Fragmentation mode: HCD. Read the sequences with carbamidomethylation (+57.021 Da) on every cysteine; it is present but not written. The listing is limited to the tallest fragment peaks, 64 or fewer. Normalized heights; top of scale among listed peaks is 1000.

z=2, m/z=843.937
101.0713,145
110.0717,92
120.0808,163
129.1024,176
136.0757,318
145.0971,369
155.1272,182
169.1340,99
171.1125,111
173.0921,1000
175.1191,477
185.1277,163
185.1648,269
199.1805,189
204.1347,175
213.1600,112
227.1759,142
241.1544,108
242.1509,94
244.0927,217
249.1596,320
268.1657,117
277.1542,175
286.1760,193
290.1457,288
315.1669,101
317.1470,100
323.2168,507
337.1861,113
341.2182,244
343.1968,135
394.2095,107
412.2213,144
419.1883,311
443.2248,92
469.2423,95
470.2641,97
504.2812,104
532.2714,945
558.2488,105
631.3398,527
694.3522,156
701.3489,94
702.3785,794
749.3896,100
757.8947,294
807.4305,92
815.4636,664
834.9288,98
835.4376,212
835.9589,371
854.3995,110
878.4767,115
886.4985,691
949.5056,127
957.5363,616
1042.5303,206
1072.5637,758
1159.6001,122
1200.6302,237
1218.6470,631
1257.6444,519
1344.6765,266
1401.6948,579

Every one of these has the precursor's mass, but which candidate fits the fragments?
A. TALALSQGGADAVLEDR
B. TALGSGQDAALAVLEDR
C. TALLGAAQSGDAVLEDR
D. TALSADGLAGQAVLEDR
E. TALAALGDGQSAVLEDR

B, i.e. TALGSGQDAALAVLEDR.

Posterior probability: 99%
Peak labels: 101.0713 = immonium Q | 145.0971 = a2 | 171.1125 = LG internal | 173.0921 = b2 | 175.1191 = y1 | 185.1277 = AL internal | 185.1648 = VL-CO internal | 213.1600 = VL internal | 242.1509 = ALG internal | 244.0927 = QD internal | 268.1657 = b3-H2O | 286.1760 = b3 | 290.1457 = y2 | 315.1669 = LGSG internal | 343.1968 = b4 | 412.2213 = b5-H2O | 419.1883 = y3 | 469.2423 = b6-H2O | 470.2641 = y9-H2O++ | 532.2714 = y4 | 631.3398 = y5 | 701.3489 = y14++ | 702.3785 = y6 | 757.8947 = y15++ | 815.4636 = y7 | 834.9288 = precursor-H2O++ | 854.3995 = b10-H2O | 886.4985 = y8 | 957.5363 = y9 | 1072.5637 = y10 | 1200.6302 = y11 | 1257.6444 = y12 | 1344.6765 = y13 | 1401.6948 = y14